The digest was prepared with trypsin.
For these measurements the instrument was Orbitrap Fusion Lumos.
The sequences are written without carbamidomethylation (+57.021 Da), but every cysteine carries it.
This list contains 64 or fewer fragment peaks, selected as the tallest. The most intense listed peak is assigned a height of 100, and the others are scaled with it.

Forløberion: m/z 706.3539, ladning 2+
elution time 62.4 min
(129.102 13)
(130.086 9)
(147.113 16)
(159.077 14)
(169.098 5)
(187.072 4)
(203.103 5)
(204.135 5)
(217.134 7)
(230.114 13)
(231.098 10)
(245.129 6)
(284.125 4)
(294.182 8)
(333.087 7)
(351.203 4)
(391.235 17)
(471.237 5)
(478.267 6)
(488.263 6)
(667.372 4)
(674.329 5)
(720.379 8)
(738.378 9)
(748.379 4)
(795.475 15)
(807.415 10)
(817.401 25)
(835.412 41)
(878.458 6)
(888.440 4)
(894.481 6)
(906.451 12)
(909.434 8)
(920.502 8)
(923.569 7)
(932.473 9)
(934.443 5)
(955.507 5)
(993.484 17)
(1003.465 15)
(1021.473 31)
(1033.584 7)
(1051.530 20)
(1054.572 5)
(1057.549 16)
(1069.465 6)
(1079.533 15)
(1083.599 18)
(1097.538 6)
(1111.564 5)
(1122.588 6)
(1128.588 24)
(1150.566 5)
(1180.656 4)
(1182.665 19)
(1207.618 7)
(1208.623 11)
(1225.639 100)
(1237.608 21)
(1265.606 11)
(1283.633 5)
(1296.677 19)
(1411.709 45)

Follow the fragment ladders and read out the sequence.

Precursor neutral mass is 1410.693 Da (m/z 706.3539, charge state 2+).

y series from the C-terminal end, starting value H2O + H+ (19.018):
y1 147.113: +128.095 = K
y2 294.182: +147.069 = F
y3 391.235: +97.053 = P
y4 478.267: +87.032 = S
y6 738.378: +260.111 = a mass that would fit L/I + M(+15.99), or P + Y
y7 894.481: +156.103 = R
y8 1057.549: +163.068 = Y
y9 1128.588: +71.039 = A
y10 1225.639: +97.051 = P
y11 1296.677: +71.038 = A
What remains between the final y ion and the whole peptide (MH+)? 115.02 = D

b series, N-terminal end first, starting from the mass of a proton (1.007):
b? 187.072: +186.065 = a mass that would fit W, or A + D, or E + G
b? 284.125: +97.053 = P
b? 674.329: +390.204 = a gap that this step does not resolve
b? 934.443: +260.114 = a mass that would fit L/I + M(+15.99), or P + Y
b? 1021.473: +87.030 = S
b? 1265.606: +244.133 = a mass that would fit F + P, or L/I + M
What is left from the last b ion to MH+ less water: 128.08 = K

Putting the steps together: DAPAYR<gap 260.114>SPFK. This is not a full sequence.

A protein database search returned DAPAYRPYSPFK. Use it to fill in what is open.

260.114 = PY (calculated 260.116)
The whole peptide comes to 1410.693 Da, against 1410.693 measured.

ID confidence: 99%
What each peak is: {"147.113": "y1", "294.182": "y2", "391.235": "y3", "478.267": "y4", "738.378": "y6", "894.481": "y7", "1057.549": "y8", "1128.588": "y9", "1225.639": "y10", "1296.677": "y11", "187.072": "b2", "284.125": "b3", "674.329": "b6", "934.443": "b8", "1021.473": "b9", "1265.606": "b11", "129.102": "y1-H2O", "130.086": "y1-NH3", "720.379": "y6-H2O", "1111.564": "y9-NH3", "1207.618": "y10-H2O", "1208.623": "y10-NH3", "1003.465": "b9-H2O", "159.077": "a2", "906.451": "a8", "993.484": "a9", "1237.608": "a11", "1411.709": "p", "169.098": "AP internal", "217.134": "PF-CO internal", "245.129": "PF internal", "488.263": "PAYR internal", "748.379": "PAYRPY internal"}